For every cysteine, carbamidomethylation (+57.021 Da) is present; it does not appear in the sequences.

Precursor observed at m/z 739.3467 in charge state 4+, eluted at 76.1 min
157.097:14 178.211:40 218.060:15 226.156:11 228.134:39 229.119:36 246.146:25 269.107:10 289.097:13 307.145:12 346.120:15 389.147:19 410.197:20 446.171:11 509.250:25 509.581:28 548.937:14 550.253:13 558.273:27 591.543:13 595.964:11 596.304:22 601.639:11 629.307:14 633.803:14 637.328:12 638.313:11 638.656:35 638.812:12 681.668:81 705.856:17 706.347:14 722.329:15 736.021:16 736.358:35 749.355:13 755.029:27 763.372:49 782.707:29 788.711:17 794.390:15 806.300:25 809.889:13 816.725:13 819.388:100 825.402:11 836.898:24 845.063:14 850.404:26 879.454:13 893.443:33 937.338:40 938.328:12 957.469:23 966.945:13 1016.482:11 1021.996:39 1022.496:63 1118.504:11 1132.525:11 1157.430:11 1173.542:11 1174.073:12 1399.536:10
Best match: STRQRAACTQLHDFLQEYGTQGCQV - 0.99
Modified residues: only the fixed ones
Elemental formula: C122H192N40O42S2
Precursor error: +0.6 ppm
Bond coverage: 12 of 24
Protein: Uncharacterized protein (LOC723314, H9H2P7)
Peak identities: int GC = 218.060, y2-H2O = 228.134, y2-NH3 = 229.119, y2 = 246.146, int CQ = 289.097, int QGC = 346.120, y3-NH3 = 389.147, y4-NH3 = 446.171, b13+++ = 509.250, b13+++ 13C = 509.581, b14+++ = 558.273, b15+++ = 595.964, b15+++ 13C = 596.304, b11++ = 637.328, b16+++ = 638.656, b17+++ = 681.668, b12++ = 705.856, b18+++ = 736.021, b18+++ 13C = 736.358, b19+++ = 755.029, b13++ = 763.372, b20+++ = 788.711, b14++ = 836.898, b22+++ = 850.404, b15++ = 893.443, b16++ = 957.469, b17++ = 1021.996, b17++ 13C = 1022.496

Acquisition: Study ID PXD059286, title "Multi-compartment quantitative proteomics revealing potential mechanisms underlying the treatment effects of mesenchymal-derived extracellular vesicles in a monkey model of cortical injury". The sample material stems from Macaca mulatta. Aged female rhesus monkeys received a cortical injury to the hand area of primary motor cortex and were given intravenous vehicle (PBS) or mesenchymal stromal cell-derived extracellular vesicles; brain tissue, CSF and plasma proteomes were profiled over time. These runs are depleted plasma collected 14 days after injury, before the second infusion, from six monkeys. Sample details: material: depleted plasma; health: cortical injury of primary motor cortex; time: 14 days after injury (before second infusion). Proteolysis was carried out with trypsin. MS instrument: Orbitrap Fusion Lumos | fragmentation: HCD.